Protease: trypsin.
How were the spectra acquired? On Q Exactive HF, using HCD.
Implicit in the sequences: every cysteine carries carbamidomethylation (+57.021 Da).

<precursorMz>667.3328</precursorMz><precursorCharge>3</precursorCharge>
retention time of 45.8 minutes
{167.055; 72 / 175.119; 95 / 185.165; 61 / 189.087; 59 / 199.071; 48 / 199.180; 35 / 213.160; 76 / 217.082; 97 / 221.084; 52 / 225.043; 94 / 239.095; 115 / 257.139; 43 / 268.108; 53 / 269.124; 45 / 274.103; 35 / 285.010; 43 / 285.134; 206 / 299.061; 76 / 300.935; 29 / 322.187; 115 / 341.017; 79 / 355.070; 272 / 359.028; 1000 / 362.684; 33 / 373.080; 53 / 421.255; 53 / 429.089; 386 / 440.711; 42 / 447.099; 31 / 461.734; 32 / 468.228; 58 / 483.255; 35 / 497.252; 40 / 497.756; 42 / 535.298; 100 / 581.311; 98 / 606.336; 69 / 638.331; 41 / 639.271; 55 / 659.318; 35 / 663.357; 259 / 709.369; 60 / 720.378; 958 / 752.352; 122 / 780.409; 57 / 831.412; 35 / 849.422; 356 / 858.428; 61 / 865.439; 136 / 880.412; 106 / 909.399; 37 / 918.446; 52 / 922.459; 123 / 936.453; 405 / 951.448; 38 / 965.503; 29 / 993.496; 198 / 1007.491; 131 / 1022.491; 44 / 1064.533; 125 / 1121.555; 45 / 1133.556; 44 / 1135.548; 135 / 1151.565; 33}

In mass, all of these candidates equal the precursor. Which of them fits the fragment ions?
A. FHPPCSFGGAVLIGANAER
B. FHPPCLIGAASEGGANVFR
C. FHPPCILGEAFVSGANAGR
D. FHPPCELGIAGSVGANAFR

Answer: B

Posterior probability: 99%
Explained peaks: 175.119 [y(1) +R], 322.187 [y(2) +F], 421.255 [y(3) +V], 535.298 [y(4) +N], 606.336 [y(5) +A], 663.357 [y(6) +G], 720.378 [y(7) +G], 849.422 [y(8) +E], 936.453 [y(9) +S], 1007.491 [y(10) +A], 1135.548 [y(12) +GA], 858.428 [y(17) 2+], 285.134 [b(2) +FH], 639.271 [b(5) +PPC], 752.352 [b(6) +L], 865.439 [b(7) +I], 922.459 [b(8) +G], 461.734 [b(8) 2+], 993.496 [b(9) +A], 497.252 [b(9) 2+], 1064.533 [b(10) +A], 1151.565 [b(11) +S], 831.412 [y(8)-H2O], 918.446 [y(9)-H2O], 1133.556 [b(11)-H2O], 257.139 [a(2)], 965.503 [a(9)], 189.087 [int(SE-CO)], 199.071 [int(SE-H2O)], 217.082 [int(SE)], 274.103 [int(SEG)], 468.228 [int(PPCL)], 581.311 [int(PPCLI)], 638.331 [int(PPCLIG)], 497.756 [b(9) 2+ 13C]